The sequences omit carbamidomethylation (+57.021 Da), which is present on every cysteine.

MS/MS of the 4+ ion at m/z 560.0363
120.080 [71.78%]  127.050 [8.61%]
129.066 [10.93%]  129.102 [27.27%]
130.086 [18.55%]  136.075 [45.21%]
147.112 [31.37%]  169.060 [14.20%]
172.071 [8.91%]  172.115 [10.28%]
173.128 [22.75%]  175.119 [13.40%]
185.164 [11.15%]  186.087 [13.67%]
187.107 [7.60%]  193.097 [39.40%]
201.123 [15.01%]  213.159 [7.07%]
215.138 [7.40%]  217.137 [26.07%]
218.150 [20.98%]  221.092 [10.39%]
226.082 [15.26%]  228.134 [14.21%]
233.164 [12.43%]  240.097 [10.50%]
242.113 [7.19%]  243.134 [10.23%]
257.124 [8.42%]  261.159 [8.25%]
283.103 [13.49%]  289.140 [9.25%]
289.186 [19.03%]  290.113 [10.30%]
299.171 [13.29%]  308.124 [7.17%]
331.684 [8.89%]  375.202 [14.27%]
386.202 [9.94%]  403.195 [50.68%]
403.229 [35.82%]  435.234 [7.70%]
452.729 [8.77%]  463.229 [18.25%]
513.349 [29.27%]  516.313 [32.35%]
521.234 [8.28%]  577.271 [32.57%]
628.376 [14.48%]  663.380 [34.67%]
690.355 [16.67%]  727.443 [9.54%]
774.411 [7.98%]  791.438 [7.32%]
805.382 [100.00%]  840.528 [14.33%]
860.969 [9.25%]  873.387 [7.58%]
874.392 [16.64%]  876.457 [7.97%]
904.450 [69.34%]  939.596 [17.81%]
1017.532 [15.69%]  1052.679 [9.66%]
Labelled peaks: imm F = 120.080; y1-H2O+ = 129.102; y1-NH3+ = 130.086; y1+ = 147.112; internal GN = 172.071; internal VL-CO = 185.164; internal NA = 186.087; y2-NH3+ = 201.123; internal VL = 213.159; internal LE-CO = 215.138; y2+ = 218.150; internal NI = 228.134; internal FI-CO = 233.164; internal LE = 243.134; internal NAA = 257.124; internal FI = 261.159; b5++ = 289.140; y3+ = 289.186; internal INA = 299.171; internal FIN = 375.202; y4-NH3+ = 386.202; b7++ = 403.195; y4+ = 403.229; a4+ = 435.234; b8++ = 452.729; b4+ = 463.229; y5+ = 516.313; b5+ = 577.271; y6+ = 663.380; b6+ = 690.355; y7-NH3+ = 774.411; y7+ = 791.438; b7+ = 805.382; a8+ = 876.457; b8+ = 904.450; b9+ = 1017.532
Best hit: (+26.02)-LGEHNIDVLEGNEQFINAAK
Conf.: likely

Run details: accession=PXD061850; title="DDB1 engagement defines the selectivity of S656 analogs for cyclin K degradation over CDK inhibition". Source organism: Homo sapiens. The study characterises S656, a molecular glue degrader that drives CRL4-dependent degradation of cyclin K, found in a phenotypic screen of primary acute myeloid leukemia specimens. Whole-proteome mass spectrometry compared OCI-AML5 cells treated for 5 hours with 8 µM S656 or DMSO vehicle in biological triplicate. Sample details: strain: OCI-AML5; material: cells. Proteolysis was carried out with trypsin. The instrument in this experiment was Q Exactive HF; ions were fragmented by HCD.